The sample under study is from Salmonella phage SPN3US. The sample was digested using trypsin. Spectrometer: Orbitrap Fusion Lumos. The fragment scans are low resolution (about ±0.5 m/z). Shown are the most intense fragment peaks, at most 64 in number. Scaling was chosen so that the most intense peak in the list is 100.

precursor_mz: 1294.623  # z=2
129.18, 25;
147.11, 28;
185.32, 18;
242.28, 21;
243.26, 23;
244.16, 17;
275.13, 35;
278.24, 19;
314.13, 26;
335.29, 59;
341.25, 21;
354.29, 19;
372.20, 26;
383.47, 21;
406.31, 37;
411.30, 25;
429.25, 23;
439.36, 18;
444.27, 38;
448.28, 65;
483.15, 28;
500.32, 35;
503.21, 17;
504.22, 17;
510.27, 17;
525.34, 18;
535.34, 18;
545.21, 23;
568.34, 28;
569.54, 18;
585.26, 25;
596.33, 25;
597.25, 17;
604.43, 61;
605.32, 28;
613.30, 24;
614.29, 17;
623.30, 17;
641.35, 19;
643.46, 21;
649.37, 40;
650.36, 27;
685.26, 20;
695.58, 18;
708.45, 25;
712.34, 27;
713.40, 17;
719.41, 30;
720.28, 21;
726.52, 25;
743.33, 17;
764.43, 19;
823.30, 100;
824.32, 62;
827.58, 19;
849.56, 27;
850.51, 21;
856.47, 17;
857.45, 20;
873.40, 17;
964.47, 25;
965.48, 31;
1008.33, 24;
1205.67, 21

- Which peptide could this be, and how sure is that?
  ADGQQLVNQAMGGILQDSINEMGAK
Posterior probability: 99%

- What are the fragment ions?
  129.18: y1-H2O
147.11: y1
275.13: y3
354.29: b4-H2O
372.20: b4
406.31: y4
483.15: b5-NH3
500.32: b5
535.34: y5
585.26: a6
596.33: b6-NH3
613.30: b6
649.37: y6
712.34: b7
849.56: y8
964.47: y9
1205.67: y11